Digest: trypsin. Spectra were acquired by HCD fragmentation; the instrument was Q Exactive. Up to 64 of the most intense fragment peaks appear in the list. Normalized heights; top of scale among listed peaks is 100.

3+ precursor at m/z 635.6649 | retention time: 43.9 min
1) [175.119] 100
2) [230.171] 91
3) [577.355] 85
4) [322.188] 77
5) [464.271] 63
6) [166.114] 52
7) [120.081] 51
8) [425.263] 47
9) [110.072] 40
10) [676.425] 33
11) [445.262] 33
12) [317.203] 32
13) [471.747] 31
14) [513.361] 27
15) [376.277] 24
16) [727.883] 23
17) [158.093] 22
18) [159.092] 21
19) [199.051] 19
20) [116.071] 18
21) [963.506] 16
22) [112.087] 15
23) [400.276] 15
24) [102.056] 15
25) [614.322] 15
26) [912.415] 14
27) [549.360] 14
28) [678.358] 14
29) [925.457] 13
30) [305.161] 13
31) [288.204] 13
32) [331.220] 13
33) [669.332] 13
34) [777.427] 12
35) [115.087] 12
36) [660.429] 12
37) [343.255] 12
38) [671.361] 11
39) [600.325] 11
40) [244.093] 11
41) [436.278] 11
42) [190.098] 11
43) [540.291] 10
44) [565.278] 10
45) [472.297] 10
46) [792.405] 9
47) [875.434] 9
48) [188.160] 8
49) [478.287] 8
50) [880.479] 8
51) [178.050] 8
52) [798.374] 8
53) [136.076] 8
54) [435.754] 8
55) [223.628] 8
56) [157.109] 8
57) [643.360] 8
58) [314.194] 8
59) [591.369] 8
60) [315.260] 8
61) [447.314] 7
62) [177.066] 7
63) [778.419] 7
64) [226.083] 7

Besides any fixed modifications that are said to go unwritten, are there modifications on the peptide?
Yes. Reportable: a TMT 6/10/11-plex tag on the N-terminus.

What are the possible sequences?
(tmt)-SQPERDWVLNEFR, very high

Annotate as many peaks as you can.
175.12: y1, 322.19: y2, 565.28: y4, 678.36: y5, 777.43: y6, 963.51: y7, 317.20: b1, 445.26: b2, 671.36: b4, 471.75: b6++, 614.32: b8++, 727.88: b10++, 792.41: b11++, 157.11: y1-H2O, 158.09: y1-NH3, 305.16: y2-NH3, 925.46: b6-NH3, 643.36: a4, 102.06: imm E, 112.09: imm R-NH3, 120.08: imm F, 159.09: imm W, 230.17: cleaved tag

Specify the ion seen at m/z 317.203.
The ion observed at m/z 317.203 is b1. It represents the first residue (S), charge 1+.

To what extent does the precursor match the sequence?
Against the calculated m/z of 635.6654, the error is -0.8 ppm.

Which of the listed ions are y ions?
y1, y2, y4, y5, y6 and y7.

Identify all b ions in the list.
b1, b2, b4, b6, b8, b10 and b11.